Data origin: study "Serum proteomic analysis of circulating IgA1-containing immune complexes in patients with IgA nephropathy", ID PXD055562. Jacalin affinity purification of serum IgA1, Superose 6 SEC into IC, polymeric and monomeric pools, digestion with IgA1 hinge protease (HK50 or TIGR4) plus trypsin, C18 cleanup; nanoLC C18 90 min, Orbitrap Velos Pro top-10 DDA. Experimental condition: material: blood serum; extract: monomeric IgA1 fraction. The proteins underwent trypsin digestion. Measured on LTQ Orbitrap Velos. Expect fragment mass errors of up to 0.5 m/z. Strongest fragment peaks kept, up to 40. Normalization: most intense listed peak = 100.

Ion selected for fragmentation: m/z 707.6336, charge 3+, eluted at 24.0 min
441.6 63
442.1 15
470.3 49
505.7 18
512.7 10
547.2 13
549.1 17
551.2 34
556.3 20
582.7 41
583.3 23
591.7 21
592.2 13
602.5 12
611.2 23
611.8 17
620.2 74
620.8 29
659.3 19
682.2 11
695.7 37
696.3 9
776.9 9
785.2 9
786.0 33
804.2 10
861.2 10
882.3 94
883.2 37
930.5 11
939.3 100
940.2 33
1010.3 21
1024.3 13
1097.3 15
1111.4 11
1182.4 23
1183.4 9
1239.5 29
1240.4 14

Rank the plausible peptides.
KEDSCQLGYSAGPCMGMTSR
Certainty: near certain, 99%

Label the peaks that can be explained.
ion	m/z
y5	551.2
y6	682.2
y7	785.2
y8	882.3
y8++	441.6
y9	939.3
y9++	470.3
y10	1010.3
y10++	505.7
y11	1097.3
y11++	549.1
y13++	659.3
b7	804.2
b8	861.2
b9	1024.3
b9++	512.7
b10	1111.4
b10++	556.3
b11	1182.4
b11++	591.7
b12	1239.5
b12++	620.2
b15++	786.0
b18++	930.5
b4-H2O	442.1
b10-H2O++	547.2
b11-H2O++	582.7
b12-H2O++	611.2
b15-H2O++	776.9
y8 13C	883.2
y9 13C	940.2
b11 13C	1183.4
b12 13C	1240.4

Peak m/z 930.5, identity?
That peak, m/z 930.5, is b18++: the first 18 residues (KEDSCQLGYSAGPCMGMT), charge 2+.

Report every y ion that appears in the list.
y5, y6, y7, y8, y9, y10, y11 and y13.

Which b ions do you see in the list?
b7, b8, b9, b10, b11, b12, b15 and b18.

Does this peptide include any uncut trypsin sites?
1 missed, following K1.